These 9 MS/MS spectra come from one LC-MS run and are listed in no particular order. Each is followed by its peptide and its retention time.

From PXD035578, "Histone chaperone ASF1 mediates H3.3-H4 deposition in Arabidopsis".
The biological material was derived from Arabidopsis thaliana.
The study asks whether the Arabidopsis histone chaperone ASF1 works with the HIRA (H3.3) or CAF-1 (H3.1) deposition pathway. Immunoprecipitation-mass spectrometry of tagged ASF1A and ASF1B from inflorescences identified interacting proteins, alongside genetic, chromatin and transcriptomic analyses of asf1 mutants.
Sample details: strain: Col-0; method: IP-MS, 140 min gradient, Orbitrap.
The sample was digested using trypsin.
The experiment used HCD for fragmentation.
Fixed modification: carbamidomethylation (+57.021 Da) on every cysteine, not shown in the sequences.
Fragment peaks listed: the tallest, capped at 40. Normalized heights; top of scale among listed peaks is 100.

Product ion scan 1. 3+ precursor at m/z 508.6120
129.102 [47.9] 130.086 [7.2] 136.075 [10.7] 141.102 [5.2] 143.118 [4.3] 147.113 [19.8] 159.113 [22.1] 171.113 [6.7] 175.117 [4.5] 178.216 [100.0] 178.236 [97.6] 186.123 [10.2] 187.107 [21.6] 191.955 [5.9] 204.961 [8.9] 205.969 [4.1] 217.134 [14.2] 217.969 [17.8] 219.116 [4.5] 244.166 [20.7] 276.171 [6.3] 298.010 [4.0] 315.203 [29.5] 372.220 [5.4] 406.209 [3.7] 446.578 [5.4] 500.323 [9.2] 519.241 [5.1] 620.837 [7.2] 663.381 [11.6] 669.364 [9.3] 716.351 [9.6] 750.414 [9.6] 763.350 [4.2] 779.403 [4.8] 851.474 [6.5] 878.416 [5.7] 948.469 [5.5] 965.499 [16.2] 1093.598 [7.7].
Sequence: VSPFKNTSYGKPAK (confidence 0.99)
Peak annotations:
m/z 147.113: y1
m/z 315.203: y3
m/z 500.323: y5
m/z 663.381: y6
m/z 750.414: y7
m/z 965.499: y9
m/z 1093.598: y10
m/z 620.837: y11^2
m/z 669.364: y12^2
m/z 446.578: y12^3
m/z 187.107: b2
m/z 129.102: y1-H2O
m/z 130.086: y1-NH3
m/z 948.469: y9-NH3
m/z 159.113: a2
m/z 136.075: immonium Y
Recorded at 19.2 min

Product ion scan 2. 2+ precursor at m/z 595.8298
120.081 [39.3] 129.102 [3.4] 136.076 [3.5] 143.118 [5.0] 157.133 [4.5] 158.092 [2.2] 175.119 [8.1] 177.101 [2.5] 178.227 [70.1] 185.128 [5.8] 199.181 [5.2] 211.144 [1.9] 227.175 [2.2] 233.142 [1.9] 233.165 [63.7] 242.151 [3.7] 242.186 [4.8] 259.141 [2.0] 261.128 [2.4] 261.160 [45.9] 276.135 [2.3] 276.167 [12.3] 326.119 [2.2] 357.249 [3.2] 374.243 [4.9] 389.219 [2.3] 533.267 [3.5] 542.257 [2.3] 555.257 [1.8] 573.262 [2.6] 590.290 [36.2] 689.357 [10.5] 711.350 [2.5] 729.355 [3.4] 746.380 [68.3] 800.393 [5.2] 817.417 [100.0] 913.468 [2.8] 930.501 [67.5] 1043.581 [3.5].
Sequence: FLIAGVGQETR (confidence 0.99)
Peak annotations:
m/z 175.119: y1
m/z 276.167: y2
m/z 533.267: y4
m/z 590.290: y5
m/z 689.357: y6
m/z 746.380: y7
m/z 817.417: y8
m/z 930.501: y9
m/z 1043.581: y10
m/z 261.160: b2
m/z 374.243: b3
m/z 158.092: y1-NH3
m/z 259.141: y2-NH3
m/z 573.262: y5-NH3
m/z 729.355: y7-NH3
m/z 800.393: y8-NH3
m/z 913.468: y9-NH3
m/z 233.165: a2
m/z 157.133: int. IA-CO
m/z 185.128: int. IA
m/z 199.181: int. LI-CO
m/z 227.175: int. LI
m/z 242.151: int. IAG
m/z 120.081: immonium F
Recorded at 67.7 min

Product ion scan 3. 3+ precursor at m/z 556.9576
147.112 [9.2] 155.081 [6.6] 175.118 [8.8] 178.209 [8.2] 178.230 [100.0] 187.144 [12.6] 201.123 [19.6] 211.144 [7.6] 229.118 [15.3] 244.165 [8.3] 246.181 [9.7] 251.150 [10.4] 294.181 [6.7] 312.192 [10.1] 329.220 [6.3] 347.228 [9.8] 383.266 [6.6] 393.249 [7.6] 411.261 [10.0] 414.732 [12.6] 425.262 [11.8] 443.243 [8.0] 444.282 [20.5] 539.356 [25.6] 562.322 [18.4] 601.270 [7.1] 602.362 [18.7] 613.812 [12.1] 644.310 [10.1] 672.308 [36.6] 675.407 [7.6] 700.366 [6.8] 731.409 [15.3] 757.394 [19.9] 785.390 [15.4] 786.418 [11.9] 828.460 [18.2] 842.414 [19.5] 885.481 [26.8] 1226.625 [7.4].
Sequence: VETIANDNHLHHLR (confidence 0.99)
Peak annotations:
m/z 175.118: y1
m/z 425.262: y3
m/z 562.322: y4
m/z 675.407: y5
m/z 1226.625: y10
m/z 613.812: y10^2
m/z 785.390: y13^2
m/z 229.118: b2
m/z 443.243: b4
m/z 201.123: a2
Recorded at 22.4 min

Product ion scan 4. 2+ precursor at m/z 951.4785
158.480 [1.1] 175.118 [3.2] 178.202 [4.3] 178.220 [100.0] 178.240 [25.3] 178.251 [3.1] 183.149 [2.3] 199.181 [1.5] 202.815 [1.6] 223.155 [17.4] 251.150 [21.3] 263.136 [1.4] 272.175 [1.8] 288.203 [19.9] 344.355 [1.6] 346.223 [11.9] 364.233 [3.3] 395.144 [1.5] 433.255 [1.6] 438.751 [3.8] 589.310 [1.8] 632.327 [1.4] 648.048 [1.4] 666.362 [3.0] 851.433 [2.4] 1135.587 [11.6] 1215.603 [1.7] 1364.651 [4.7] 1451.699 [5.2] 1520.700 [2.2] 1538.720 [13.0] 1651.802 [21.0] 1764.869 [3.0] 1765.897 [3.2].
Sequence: HLLSSGGDGQVYVWDLR (confidence 0.99)
Peak annotations:
m/z 175.118: y1
m/z 288.203: y2
m/z 589.310: y4
m/z 851.433: y6
m/z 1135.587: y9
m/z 1364.651: y12
m/z 1451.699: y13
m/z 1538.720: y14
m/z 1651.802: y15
m/z 251.150: b2
m/z 364.233: b3
m/z 1520.700: y14-H2O
m/z 346.223: b3-H2O
m/z 433.255: b4-H2O
m/z 223.155: a2
m/z 263.136: int. VY
Recorded at 91.5 min

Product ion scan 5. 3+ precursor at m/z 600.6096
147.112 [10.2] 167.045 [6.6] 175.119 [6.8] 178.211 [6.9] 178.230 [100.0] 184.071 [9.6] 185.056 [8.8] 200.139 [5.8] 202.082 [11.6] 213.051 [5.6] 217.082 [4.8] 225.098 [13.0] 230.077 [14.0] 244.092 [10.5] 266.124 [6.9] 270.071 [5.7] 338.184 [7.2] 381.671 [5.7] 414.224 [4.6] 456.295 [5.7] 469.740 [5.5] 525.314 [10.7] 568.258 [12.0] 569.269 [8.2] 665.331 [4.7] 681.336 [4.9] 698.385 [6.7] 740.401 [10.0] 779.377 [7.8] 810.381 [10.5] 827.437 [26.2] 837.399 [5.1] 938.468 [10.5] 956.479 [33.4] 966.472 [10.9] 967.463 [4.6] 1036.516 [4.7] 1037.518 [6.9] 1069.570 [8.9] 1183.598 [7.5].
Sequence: NDSGNENIESSQHQLK (confidence 0.99)
Peak annotations:
m/z 147.112: y1
m/z 525.314: y4
m/z 740.401: y6
m/z 827.437: y7
m/z 414.224: y7^2
m/z 956.479: y8
m/z 1069.570: y9
m/z 1183.598: y10
m/z 230.077: b2
m/z 938.468: y8-H2O
m/z 469.740: y8-H2O^2
m/z 213.051: b2-NH3
m/z 202.082: a2
Recorded at 18.2 min

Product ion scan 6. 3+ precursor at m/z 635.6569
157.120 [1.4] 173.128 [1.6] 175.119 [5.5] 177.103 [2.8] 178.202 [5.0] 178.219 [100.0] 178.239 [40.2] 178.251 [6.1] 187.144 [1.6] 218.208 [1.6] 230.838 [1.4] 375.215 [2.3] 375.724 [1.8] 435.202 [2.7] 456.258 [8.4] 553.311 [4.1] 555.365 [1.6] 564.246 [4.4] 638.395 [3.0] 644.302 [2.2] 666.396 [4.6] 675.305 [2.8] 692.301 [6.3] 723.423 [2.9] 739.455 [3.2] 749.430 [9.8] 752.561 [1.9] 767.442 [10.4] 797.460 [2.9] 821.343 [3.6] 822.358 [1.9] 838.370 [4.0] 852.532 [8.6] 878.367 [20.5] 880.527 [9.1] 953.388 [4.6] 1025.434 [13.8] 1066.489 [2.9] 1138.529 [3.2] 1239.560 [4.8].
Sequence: RLGEPITLFGEQEMER (confidence 0.99)
Peak annotations:
m/z 175.119: y1
m/z 435.202: y3
m/z 564.246: y4
m/z 692.301: y5
m/z 821.343: y6
m/z 878.367: y7
m/z 1025.434: y8
m/z 1138.529: y9
m/z 1239.560: y10
m/z 456.258: b4
m/z 553.311: b5
m/z 666.396: b6
m/z 767.442: b7
m/z 880.527: b8
m/z 749.430: b7-H2O
m/z 375.215: b7-H2O^2
m/z 638.395: a6
m/z 852.532: a8
Recorded at 88.2 min

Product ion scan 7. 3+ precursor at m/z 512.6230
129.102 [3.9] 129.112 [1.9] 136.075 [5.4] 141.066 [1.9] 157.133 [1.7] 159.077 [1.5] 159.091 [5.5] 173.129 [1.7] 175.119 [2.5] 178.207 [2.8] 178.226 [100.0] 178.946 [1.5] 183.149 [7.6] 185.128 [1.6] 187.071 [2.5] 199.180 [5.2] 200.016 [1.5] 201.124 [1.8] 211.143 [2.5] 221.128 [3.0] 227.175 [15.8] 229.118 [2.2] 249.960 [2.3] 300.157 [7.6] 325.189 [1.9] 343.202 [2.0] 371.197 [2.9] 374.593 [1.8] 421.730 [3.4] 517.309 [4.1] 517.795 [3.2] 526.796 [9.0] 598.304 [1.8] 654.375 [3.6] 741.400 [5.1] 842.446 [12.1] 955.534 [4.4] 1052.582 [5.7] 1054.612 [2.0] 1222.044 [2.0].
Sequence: ADLAIPITSHASLAR (confidence 0.99)
Peak annotations:
m/z 175.119: y1
m/z 517.309: y5
m/z 654.375: y6
m/z 741.400: y7
m/z 842.446: y8
m/z 421.730: y8^2
m/z 955.534: y9
m/z 1052.582: y10
m/z 526.796: y10^2
m/z 187.071: b2
m/z 300.157: b3
m/z 371.197: b4
m/z 517.795: y10-H2O^2
m/z 159.077: a2
m/z 129.112: immonium R
Recorded at 70.6 min

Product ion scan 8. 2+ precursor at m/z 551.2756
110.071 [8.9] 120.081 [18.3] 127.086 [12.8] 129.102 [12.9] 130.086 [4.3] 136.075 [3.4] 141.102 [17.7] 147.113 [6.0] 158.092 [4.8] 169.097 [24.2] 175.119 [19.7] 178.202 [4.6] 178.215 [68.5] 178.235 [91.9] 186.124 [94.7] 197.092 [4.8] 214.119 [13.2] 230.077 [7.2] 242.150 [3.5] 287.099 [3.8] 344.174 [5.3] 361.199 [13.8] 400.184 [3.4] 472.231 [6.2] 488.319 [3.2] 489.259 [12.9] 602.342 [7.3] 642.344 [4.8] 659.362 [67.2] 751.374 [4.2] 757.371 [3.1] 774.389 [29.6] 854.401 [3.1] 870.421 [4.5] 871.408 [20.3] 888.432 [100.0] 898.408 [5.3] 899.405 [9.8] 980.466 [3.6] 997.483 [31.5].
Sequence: NVNDGLQWR (confidence 0.99)
Peak annotations:
m/z 175.119: y1
m/z 361.199: y2
m/z 489.259: y3
m/z 602.342: y4
m/z 659.362: y5
m/z 774.389: y6
m/z 888.432: y7
m/z 214.119: b2
m/z 158.092: y1-NH3
m/z 344.174: y2-NH3
m/z 472.231: y3-NH3
m/z 870.421: y7-H2O
m/z 871.408: y7-NH3
m/z 197.092: b2-NH3
m/z 186.124: a2
m/z 230.077: int. ND
m/z 242.150: int. LQ
m/z 287.099: int. NDG
m/z 400.184: int. NDGL
Recorded at 49.2 min

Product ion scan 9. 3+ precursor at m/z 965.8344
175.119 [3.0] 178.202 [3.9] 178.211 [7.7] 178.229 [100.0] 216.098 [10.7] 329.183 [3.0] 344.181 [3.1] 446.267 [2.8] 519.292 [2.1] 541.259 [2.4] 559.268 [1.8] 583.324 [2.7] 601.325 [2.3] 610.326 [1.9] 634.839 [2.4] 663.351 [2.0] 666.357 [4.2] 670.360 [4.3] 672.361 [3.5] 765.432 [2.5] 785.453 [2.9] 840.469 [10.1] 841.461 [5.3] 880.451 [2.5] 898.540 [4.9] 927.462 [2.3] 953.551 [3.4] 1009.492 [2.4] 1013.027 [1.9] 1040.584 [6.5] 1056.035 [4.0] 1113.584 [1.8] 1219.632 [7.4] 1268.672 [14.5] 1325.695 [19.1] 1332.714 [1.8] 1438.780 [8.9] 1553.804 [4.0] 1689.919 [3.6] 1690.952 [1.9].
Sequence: SQLTELISGLGDQDLGPMSLGLSHSLAR (confidence 0.99)
Peak annotations:
m/z 175.119: y1
m/z 446.267: y4
m/z 583.324: y5
m/z 670.360: y6
m/z 840.469: y8
m/z 953.551: y9
m/z 1040.584: y10
m/z 1268.672: y12
m/z 634.839: y12^2
m/z 1325.695: y13
m/z 663.351: y13^2
m/z 1438.780: y14
m/z 1553.804: y15
m/z 927.462: y18^2
m/z 1056.035: y21^2
m/z 216.098: b2
m/z 329.183: b3
m/z 559.268: b5
m/z 672.361: b6
m/z 765.432: y7-H2O
m/z 541.259: b5-H2O
m/z 344.181: int. LTE
Recorded at 137.5 min